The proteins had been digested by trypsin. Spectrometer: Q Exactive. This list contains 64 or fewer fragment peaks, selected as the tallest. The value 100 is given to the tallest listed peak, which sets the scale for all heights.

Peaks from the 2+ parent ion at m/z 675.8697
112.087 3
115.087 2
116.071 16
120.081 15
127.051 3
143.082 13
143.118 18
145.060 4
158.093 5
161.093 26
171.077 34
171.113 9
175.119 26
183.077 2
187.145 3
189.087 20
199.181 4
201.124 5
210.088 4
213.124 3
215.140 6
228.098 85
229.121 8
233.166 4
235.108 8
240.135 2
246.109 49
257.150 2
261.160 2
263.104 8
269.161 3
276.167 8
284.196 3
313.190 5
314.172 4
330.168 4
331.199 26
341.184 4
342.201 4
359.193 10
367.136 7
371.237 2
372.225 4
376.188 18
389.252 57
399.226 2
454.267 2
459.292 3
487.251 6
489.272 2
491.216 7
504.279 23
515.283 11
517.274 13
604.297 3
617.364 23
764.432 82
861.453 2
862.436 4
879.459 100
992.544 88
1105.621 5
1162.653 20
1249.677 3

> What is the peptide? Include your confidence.
TSGLLDFIDLTR
How sure: 0.99

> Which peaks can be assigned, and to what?
879.46 y7, 992.54 y8, 228.10 b3-H2O, 764.43 y6, 389.25 y3, 246.11 b3, 171.08 b2-H2O, 175.12 y1, 161.09 a2, 331.20 a4, 617.36 y5, 504.28 y4, 1162.65 y10, 189.09 b2, 143.12 int. GL-CO, 376.19 int. LDF, 120.08 immonium F, 359.19 b4, 171.11 int. GL, 263.10 int. DF, 276.17 y2, 229.12 int. LD, 235.11 int. DF-CO, 491.22 int. DFID, 215.14 int. LT, 487.25 y4-NH3, 201.12 int. LD-CO, 1105.62 y9, 158.09 y1-NH3, 372.23 y3-NH3, 341.18 b4-H2O, 233.17 int. FI-CO, 862.44 y7-NH3, 145.06 int. SG, 330.17 int. DLT, 342.20 int. LLD, 1249.68 y11, 112.09 immonium R-NH3, 127.05 int. SG-H2O, 284.20 int. GLL, 187.15 int. LT-CO, 861.45 y7-H2O, 454.27 b5-H2O, 489.27 int. LLDF, 261.16 int. FI, 371.24 y3-H2O, 399.23 int. GLLD